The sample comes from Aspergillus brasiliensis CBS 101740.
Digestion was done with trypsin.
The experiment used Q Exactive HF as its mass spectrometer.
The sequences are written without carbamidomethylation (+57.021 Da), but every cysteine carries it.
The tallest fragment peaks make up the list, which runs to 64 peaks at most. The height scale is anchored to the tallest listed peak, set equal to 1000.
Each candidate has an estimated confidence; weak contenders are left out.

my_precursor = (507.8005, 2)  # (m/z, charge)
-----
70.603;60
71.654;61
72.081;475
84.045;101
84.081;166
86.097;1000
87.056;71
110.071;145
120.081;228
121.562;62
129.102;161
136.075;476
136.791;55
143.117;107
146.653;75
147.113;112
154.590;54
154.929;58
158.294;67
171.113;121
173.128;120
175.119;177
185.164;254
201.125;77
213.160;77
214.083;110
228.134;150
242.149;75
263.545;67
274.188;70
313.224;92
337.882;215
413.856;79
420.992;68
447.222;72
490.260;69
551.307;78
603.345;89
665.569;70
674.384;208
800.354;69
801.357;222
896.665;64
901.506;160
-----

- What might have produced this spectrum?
  IGGIALSEVR
Probability correct: 0.99
Not ruled out: none

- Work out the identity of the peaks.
  immonium V	72.081
immonium E-H2O	84.045
immonium L/I	86.097
a2	143.117
b2	171.113
LS-CO internal	173.128
y1	175.119
LS internal	201.125
b3	228.134
GIA internal	242.149
y2	274.188
y4	490.260
y5	603.345
y6	674.384
y9	901.506

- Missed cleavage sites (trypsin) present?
  No site was missed.

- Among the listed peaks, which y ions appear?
  y1, y2, y4, y5, y6 and y9.

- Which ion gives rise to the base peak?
  That peak, m/z 86.097, is immonium L/I: the immonium ion of leucine or isoleucine.

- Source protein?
  NADP-dependent oxidoreductase domain-containing protein (ASPBRDRAFT_55796, A0A1L9UHT0), residues 147 to 156.